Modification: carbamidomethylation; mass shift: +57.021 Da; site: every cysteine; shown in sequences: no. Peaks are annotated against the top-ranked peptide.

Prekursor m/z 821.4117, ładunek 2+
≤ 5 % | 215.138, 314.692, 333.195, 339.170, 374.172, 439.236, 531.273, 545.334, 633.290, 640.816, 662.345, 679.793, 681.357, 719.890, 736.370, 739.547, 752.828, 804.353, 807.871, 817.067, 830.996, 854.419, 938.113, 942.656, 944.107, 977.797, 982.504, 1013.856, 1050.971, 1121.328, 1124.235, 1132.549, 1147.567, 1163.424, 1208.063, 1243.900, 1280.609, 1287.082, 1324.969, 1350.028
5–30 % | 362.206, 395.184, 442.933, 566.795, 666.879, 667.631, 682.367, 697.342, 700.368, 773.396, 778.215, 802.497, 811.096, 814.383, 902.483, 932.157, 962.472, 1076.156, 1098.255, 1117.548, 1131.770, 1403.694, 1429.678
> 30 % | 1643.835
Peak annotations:
- 814.383: y(6)
- 1117.548: y(9)
- 1280.609: y(10)
- 640.816: y(10)²⁺
- 215.138: b(2)
- 362.206: b(3)
- 681.357: b(6)
ID: TLFYGVFTSQWHR
Confidence: 0.90
Alternative assignments: none
Elemental formula: C79H108N20O19 | Theoretical neutral mass: 1640.8100 Da | Bonds covered: 5 of 12 | Protein: Semaphorin-4B (Sema4b, Q62179) | Location: 325-337 | Protein's organism: Mus musculus | Residues whose order the peaks leave open: T1-L2, G5-V6, T8-R13

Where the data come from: The sample comes from Mus musculus. Sample conditions: treatment: proximity-dependent biotinylation of Lima1 interactors; extract: anti-biotin antibody enrichment of biotinylated peptides. Digest: trypsin. The instrument in this experiment was timsTOF Pro. Where isotope peaks gave a fragment's charge, it was converted to its singly charged m/z.